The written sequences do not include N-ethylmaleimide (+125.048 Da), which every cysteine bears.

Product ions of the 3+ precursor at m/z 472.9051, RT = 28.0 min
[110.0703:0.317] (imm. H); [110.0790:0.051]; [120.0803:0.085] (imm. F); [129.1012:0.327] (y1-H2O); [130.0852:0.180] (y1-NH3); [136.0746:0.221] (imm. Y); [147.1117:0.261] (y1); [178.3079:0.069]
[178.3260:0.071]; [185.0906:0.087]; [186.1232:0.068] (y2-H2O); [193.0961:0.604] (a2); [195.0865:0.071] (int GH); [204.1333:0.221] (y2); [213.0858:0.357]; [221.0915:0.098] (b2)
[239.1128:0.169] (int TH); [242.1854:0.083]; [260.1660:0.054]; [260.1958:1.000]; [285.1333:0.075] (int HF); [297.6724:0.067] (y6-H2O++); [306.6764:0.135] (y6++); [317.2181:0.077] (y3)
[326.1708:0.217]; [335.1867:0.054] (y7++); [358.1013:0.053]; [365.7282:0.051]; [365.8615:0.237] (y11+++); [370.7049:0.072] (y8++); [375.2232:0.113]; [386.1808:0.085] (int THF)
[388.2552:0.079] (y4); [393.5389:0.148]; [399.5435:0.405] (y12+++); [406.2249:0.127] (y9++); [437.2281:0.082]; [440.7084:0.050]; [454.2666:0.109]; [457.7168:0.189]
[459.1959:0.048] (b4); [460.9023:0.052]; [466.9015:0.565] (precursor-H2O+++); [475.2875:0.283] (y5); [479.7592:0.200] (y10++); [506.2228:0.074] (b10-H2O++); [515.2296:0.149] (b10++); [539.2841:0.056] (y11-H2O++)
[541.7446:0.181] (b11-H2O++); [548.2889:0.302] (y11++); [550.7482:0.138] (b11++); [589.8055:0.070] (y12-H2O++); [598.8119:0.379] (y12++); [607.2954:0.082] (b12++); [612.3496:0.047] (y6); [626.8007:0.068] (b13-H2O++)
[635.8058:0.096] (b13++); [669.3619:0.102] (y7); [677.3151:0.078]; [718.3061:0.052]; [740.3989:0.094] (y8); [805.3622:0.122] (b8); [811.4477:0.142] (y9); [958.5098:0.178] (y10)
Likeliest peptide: GYTHFAAGHSALGK
Chance of being right: 99%
Alternatives: none close
Formula: C64H93N19O18; Calculated monoisotopic mass: 1415.6946 Da; Bond coverage: 12 of 13; Measured neutral mass: 1415.693 Da; Peptide ends: one end was not made by the enzyme; Residues the ladder does not order: G1-Y2

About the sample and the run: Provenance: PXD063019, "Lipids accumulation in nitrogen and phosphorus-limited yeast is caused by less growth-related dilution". Organisms in this study: Yarrowia lipolytica and Rhodotorula toruloides. Sample details: strain: IFO0880; material: cells; method: label-free data-dependent acquisition, Orbitrap Fusion Lumos. Cleavage enzyme: trypsin. Fragmented by HCD.